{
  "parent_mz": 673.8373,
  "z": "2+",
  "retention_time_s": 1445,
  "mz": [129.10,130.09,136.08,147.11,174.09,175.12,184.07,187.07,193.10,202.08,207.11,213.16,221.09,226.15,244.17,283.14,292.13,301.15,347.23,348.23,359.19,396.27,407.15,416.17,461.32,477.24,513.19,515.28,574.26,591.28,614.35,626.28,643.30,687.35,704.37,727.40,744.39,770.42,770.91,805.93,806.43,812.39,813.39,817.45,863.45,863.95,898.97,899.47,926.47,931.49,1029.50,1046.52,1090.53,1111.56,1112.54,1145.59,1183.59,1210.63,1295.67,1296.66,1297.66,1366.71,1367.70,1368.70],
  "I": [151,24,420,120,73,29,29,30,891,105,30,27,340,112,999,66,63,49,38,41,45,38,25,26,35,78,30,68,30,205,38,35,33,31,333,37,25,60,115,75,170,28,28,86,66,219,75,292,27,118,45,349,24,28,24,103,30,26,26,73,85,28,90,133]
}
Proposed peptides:
  NSVDNLLNSTNR	confident
Modified residues: none | Chemical formula: C53H91N19O22 | Share of listed intensity explained: 26% | Source protein: Type II and III secretion system protein (Amuc_1098, B2UR39) | Protein positions: 608-619 | Taxon: Akkermansia muciniphila | Precursor neutral mass: 1345.660 Da | Order taken from the database: N1-S2, S9-N11
Peak annotations: 175.12 -> y1+, 477.24 -> y4+, 591.28 -> y5+, 704.37 -> y6+, 817.45 -> y7+, 931.49 -> y8+, 1046.52 -> y9+, 1145.59 -> y10+, 202.08 -> b2+, 301.15 -> b3+, 416.17 -> b4+, 643.30 -> b6+, 574.26 -> y5-NH3+, 687.35 -> y6-NH3+, 1029.50 -> y9-NH3+, 184.07 -> b2-H2O+, 283.14 -> b3-H2O+, 513.19 -> b5-NH3+, 626.28 -> b6-NH3+, 174.09 -> a2+
Probably mixed in: GYADASVRPDIQEVGVDPK (3+, m/z 672.67): 147.11 -> y1+, 221.09 -> b2+, 244.17 -> y2+, 292.13 -> b3+, 359.19 -> y3+, 407.15 -> b4+, 515.28 -> y5+, 614.35 -> y6+

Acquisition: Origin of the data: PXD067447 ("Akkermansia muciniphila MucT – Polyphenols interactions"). Organism(s): Akkermansia muciniphila ATCC BAA-835. Conditions of this sample: strain: MucT (ATCC BAA-835); material: cells; medium: basal medium; treatment: vehicle control; time: 12 h. The digestion used trypsin. Acquisition: HCD on Orbitrap Exploris 480.